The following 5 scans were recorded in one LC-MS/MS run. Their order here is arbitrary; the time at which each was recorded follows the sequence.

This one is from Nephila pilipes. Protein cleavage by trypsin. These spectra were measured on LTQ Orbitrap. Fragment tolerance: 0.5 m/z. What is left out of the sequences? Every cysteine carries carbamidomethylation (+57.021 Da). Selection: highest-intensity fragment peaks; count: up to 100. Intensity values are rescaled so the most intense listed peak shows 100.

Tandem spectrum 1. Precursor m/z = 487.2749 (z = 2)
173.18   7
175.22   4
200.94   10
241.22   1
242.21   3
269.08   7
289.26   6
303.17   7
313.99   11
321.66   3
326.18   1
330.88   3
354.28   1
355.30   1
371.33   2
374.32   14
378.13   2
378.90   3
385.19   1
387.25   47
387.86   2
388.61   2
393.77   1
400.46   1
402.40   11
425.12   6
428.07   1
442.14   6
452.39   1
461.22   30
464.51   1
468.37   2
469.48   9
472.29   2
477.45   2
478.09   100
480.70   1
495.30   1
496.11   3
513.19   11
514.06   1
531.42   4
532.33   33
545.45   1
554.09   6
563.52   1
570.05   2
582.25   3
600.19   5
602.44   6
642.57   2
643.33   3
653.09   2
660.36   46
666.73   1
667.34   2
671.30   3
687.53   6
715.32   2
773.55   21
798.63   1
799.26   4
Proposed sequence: SLIQASAQR
Assignment confidence: secure
What each peak is: [(175.22, "y1 +R"), (303.17, "y2 +Q"), (374.32, "y3 +A"), (461.22, "y4 +S"), (532.33, "y5 +A"), (660.36, "y6 +Q"), (330.88, "y6^2"), (773.55, "y7 +I"), (387.25, "y7^2"), (200.94, "b2 +SL"), (313.99, "b3 +I"), (442.14, "b4 +Q"), (513.19, "b5 +A"), (600.19, "b6 +S"), (671.30, "b7 +A"), (799.26, "b8 +Q"), (425.12, "b4-17"), (496.11, "b5-17"), (582.25, "b6-18"), (173.18, "a2"), (478.09, "p-18^2"), (514.06, "b5 13C")]
Elution time: 32.6 minutes

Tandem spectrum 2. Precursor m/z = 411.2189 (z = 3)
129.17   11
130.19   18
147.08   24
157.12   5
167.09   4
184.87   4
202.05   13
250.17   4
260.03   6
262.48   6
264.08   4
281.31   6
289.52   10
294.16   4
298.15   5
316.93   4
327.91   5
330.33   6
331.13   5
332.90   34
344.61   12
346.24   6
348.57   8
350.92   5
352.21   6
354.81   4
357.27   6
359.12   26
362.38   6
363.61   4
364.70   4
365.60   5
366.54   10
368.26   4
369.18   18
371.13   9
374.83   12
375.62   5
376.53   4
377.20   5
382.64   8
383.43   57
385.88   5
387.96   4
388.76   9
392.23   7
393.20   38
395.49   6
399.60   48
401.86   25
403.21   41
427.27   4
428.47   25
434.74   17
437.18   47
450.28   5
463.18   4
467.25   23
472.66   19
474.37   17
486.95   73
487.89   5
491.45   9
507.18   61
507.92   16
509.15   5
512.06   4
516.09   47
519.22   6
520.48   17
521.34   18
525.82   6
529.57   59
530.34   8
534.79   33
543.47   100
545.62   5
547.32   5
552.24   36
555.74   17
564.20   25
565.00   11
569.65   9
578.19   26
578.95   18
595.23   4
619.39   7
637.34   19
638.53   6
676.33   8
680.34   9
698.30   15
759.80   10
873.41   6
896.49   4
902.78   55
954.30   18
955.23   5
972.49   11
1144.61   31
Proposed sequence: SNQHKYDVIK
Assignment confidence: secure
What each peak is: [(147.08, "y1 +K"), (359.12, "y3 +VI"), (474.37, "y4 +D"), (637.34, "y5 +Y"), (383.43, "y6^2 +K"), (516.09, "y8^2 +QH"), (1144.61, "y9 +N"), (202.05, "b2 +SN"), (467.25, "b4 +QH"), (595.23, "b5 +K"), (298.15, "b5^2"), (873.41, "b7 +YD"), (437.18, "b7^2"), (972.49, "b8 +V"), (486.95, "b8^2"), (543.47, "b9^2 +I"), (129.17, "y1-18"), (619.39, "y5-18"), (371.13, "b6-17^2 or b6-18^2"), (638.53, "y5 13C")]
Elution time: 26.8 minutes

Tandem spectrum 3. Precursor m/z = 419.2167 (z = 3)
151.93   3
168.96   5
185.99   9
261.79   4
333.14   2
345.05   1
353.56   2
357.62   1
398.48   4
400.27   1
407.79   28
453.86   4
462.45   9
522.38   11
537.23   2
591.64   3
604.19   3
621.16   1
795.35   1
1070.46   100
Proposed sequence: GQFQCIPLHR
Assignment confidence: secure
What each peak is: [(522.38, "y4"), (261.79, "y4^2"), (795.35, "y6 +CI"), (398.48, "y6^2"), (462.45, "y7^2 +Q"), (1070.46, "y8 +F"), (185.99, "b2 +GQ"), (333.14, "b3 +F"), (621.16, "b5 +QC"), (168.96, "b2-17"), (604.19, "b5-17")]
Elution time: 45.0 minutes

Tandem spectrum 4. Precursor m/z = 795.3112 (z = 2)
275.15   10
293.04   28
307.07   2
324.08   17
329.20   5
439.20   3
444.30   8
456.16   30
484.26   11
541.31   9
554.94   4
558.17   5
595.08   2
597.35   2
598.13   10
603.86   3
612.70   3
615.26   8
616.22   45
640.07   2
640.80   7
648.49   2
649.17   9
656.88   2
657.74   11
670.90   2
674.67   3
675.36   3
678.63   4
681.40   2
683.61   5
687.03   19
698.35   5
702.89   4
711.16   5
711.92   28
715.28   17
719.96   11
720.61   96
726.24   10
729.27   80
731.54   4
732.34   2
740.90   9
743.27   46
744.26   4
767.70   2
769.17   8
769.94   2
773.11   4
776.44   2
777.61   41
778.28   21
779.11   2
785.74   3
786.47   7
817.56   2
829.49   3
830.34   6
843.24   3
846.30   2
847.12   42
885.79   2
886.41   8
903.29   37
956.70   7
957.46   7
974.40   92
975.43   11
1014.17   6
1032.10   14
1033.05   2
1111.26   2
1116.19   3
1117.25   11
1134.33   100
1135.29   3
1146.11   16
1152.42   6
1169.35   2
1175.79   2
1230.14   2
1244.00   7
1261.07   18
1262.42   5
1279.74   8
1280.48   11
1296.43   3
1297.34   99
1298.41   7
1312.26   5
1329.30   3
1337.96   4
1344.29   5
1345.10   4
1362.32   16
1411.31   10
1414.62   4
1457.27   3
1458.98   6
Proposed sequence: KVTDNGQCACYCN
Assignment confidence: secure
What each peak is: [(293.04, "y2 +CN"), (456.16, "y3 +Y"), (616.22, "y4 +C"), (687.03, "y5 +A"), (847.12, "y6 +C"), (1032.10, "y8 +GQ"), (1146.11, "y9 +N"), (1261.07, "y10 +D"), (1362.32, "y11 +T"), (329.20, "b3 +KVT"), (444.30, "b4 +D"), (558.17, "b5 +N"), (615.26, "b6 +G"), (743.27, "b7 +Q"), (903.29, "b8 +C"), (974.40, "b9 +A"), (1134.33, "b10 +C"), (1297.34, "b11 +Y"), (649.17, "b11^2"), (729.27, "b12^2 +C"), (1344.29, "y11-18"), (541.31, "b5-17"), (726.24, "b7-17"), (1116.19, "b10-18"), (1117.25, "b10-17"), (1280.48, "b11-17"), (715.28, "a7"), (598.13, "b6-17 or y4-18"), (744.26, "b7 13C"), (975.43, "b9 13C"), (1033.05, "y8 13C"), (1135.29, "b10 13C"), (1298.41, "b11 13C"), (1345.10, "y11-18 13C")]
Elution time: 28.2 minutes

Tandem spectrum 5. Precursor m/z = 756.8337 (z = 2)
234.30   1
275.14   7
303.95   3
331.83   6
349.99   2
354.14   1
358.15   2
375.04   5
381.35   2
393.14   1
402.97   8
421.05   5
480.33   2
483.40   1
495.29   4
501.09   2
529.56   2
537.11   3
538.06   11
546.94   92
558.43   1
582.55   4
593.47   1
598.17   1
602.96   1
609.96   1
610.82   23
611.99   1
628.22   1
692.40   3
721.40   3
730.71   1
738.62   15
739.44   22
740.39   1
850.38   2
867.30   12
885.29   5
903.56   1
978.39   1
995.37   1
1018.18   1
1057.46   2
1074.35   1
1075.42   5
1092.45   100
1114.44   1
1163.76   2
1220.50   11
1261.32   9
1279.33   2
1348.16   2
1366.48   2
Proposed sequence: EYGAPQQEDNFSK
Assignment confidence: secure
What each peak is: [(495.29, "y4"), (739.44, "y6 +ED"), (867.30, "y7 +Q"), (1092.45, "y9 +PQ"), (546.94, "y9^2"), (582.55, "y10^2 +A"), (1220.50, "y11 +G"), (610.82, "y11^2"), (692.40, "y12^2 +Y"), (421.05, "b4"), (1279.33, "b11"), (721.40, "y6-18"), (850.38, "y7-17"), (1075.42, "y9-17"), (275.14, "b2-18"), (402.97, "b4-18"), (885.29, "b8-18"), (1261.32, "b11-18"), (538.06, "y9-18^2 or y9-17^2"), (740.39, "y6 13C")]
Elution time: 37.7 minutes